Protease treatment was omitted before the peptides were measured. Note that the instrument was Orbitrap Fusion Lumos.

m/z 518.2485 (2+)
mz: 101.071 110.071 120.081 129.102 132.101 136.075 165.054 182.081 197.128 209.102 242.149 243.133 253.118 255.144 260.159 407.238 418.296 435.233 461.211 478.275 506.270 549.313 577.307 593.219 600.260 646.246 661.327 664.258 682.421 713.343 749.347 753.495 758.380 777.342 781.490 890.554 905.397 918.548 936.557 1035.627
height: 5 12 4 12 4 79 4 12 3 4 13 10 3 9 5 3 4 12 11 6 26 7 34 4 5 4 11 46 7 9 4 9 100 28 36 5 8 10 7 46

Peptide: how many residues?
It contains 10 residues.

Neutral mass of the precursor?
1034.482 Da = 2 × (m/z − 1.00728).

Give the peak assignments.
{"110.071": "H immonium", "136.075": "Y immonium", "182.081": "y1+", "253.118": "y2+", "435.233": "internal PSIH", "461.211": "y4+", "506.270": "internal PSIHA", "577.307": "internal PSIHAA", "661.327": "y6+", "758.380": "y7+"}

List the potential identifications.
  GGYPSIHAAY	almost certain

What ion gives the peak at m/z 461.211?
The peak at m/z 461.211 belongs to y4+, i.e. the last 4 residues (HAAY), charge 1+.